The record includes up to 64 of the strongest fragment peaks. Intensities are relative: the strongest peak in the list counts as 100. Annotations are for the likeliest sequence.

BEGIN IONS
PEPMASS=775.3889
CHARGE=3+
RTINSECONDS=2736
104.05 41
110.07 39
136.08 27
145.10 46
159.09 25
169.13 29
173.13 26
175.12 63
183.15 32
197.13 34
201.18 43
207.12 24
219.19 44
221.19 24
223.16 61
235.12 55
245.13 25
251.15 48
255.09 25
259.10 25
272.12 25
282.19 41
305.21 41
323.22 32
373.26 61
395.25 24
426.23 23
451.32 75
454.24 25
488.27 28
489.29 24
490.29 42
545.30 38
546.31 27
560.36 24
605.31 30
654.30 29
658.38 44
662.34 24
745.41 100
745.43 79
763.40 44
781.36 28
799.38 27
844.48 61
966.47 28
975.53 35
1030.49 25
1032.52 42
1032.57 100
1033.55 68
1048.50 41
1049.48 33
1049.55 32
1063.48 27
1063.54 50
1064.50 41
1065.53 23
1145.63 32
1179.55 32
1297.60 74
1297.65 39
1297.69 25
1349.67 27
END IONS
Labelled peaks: 175.12 -> y1+ | 373.26 -> y3+ | 545.30 -> y5+ | 658.38 -> y6+ | 745.43 -> y7+ | 844.48 -> y8+ | 975.53 -> y9+ | 488.27 -> y9++ | 1032.57 -> y10+ | 1145.63 -> y11+ | 251.15 -> b2+ | 560.36 -> b5+ | 1048.50 -> b10+ | 1179.55 -> b11+ | 1349.67 -> b13+ | 1030.49 -> b10-H2O+ | 223.16 -> a2+ | 272.12 -> int. GDV | 104.05 -> imm(M) | 110.07 -> imm(H)
Peptide: HIPVINDDSGMIGMVSIGDVVR
P(correct): 99%
Alternative assignments: none in contention
Formula: C99H166N28O32S2
Monoisotopic mass: 2323.1664 Da
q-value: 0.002
Protein match: CBS domain-containing protein (Ahy_B07g087366, A0A444YBV0)
Residues: 164-185
Species: Arachis hypogaea

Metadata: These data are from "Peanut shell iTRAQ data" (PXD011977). The sample material stems from Arachis hypogaea. Recorded for this sample: run type: fraction series; material: shell; extract: high-pH reversed-phase peptide fraction; itraq channels: mixed treatment conditions. The digestion used trypsin. Data acquired on TripleTOF 5600.